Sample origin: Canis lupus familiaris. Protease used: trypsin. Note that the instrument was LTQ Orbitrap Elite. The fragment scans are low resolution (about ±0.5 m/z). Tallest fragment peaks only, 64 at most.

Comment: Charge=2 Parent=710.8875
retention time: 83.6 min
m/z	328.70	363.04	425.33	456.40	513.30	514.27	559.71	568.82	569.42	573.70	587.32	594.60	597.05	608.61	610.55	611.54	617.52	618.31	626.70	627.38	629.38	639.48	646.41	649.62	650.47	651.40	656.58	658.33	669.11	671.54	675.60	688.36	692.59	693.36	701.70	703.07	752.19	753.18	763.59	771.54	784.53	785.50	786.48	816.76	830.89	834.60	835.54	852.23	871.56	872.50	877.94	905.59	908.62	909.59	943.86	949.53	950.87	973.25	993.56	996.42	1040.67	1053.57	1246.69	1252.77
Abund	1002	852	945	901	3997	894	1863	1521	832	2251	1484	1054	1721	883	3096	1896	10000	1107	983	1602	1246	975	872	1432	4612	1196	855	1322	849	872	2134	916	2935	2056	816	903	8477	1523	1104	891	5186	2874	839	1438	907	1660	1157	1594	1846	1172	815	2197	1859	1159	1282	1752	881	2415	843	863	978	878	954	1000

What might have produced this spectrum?
  APAEFAALHGPALR - 0.99

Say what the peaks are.
456.40 [y4], 513.30 [y5], 650.47 [y6], 763.59 [y7], 834.60 [y8], 905.59 [y9], 1252.77 [y12], 675.60 [y13++], 587.32 [b6], 658.33 [b7], 771.54 [b8], 908.62 [b9], 1246.69 [b13], 569.42 [b6-H2O], 514.27 [y5 iso1], 651.40 [y6 iso1], 835.54 [y8 iso1], 909.59 [b9 iso1]

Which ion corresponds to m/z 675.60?
m/z 675.60 corresponds to y13++, i.e. the last 13 residues (PAEFAALHGPALR), charge 2+.

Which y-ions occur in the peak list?
y4, y5, y6, y7, y8, y9, y12 and y13.

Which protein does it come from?
Tubulin--tyrosine ligase-like protein 12 SET-like domain-containing protein (A0A8C0YXI2), residues 203 to 216 (other genes whose proteins hold it: 3).